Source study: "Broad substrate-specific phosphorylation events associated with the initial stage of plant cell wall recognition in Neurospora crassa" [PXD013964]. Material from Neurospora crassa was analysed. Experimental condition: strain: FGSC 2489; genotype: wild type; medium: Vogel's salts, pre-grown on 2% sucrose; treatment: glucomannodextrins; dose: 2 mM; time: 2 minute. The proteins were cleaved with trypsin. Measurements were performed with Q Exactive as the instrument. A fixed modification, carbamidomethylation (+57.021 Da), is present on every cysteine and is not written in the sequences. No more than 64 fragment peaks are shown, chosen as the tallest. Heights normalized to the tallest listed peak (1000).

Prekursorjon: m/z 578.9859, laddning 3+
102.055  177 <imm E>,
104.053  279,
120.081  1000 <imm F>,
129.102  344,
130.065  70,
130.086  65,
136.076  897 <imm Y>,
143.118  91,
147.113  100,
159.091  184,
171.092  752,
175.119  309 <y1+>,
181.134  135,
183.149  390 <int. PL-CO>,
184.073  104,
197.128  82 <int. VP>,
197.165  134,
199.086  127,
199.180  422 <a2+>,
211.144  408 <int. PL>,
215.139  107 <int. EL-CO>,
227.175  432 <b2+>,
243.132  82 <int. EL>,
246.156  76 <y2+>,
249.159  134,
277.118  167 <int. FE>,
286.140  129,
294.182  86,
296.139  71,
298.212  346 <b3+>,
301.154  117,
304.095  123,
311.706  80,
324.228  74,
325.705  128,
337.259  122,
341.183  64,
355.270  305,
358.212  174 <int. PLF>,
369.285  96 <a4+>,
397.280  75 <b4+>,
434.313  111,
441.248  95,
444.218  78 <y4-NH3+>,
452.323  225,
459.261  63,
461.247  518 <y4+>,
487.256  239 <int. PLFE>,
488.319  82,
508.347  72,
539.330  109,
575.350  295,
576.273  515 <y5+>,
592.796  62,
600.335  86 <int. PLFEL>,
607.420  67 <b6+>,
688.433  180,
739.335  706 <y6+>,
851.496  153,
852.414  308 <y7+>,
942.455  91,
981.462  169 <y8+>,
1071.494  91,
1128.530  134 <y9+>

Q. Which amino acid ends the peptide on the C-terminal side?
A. Residue: arginine (R).

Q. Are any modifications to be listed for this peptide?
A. Nope.

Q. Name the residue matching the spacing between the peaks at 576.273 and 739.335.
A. That is a gap of 163.062, so it matches tyrosine (Y) (residue mass 163.063).

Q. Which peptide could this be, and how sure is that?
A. LLAVPLFELYDNTAR - 0.99